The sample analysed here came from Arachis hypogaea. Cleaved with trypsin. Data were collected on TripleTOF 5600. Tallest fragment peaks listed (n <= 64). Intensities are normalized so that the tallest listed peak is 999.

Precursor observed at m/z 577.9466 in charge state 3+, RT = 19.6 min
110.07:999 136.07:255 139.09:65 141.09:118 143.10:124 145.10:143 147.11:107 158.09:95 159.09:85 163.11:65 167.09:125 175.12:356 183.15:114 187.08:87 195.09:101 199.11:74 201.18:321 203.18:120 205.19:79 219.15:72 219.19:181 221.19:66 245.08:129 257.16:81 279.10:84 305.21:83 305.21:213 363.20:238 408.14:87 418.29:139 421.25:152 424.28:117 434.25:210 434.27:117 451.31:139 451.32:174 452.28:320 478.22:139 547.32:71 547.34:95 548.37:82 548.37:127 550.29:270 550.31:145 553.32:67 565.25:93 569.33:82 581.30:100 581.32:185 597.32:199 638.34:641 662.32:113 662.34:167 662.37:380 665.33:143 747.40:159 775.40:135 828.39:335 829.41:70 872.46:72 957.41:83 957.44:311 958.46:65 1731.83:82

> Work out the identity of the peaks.
175.12: y1 +R
421.25: y3 +FV
550.29: y4 +E
665.33: y5 +D
828.39: y6 +Y
957.44: y7 +E
452.28: b1 +[+304.2054]-F
581.32: b2 +E
638.34: b3 +G
775.40: b4 +H
158.09: y1-NH3
257.16: y2-NH3
553.32: a2
747.40: a4
1731.83: parent
167.09: int. GH-CO
195.09: int. GH
245.08: int. DE
279.10: int. YD
408.14: int. EYD
110.07: immonium H
136.07: immonium Y
305.21: whole tag

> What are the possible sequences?
[+304.2054]-FEGHEYDEFVR (0.99)

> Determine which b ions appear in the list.
b1, b2, b3 and b4.

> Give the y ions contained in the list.
y1, y3, y4, y5, y6 and y7.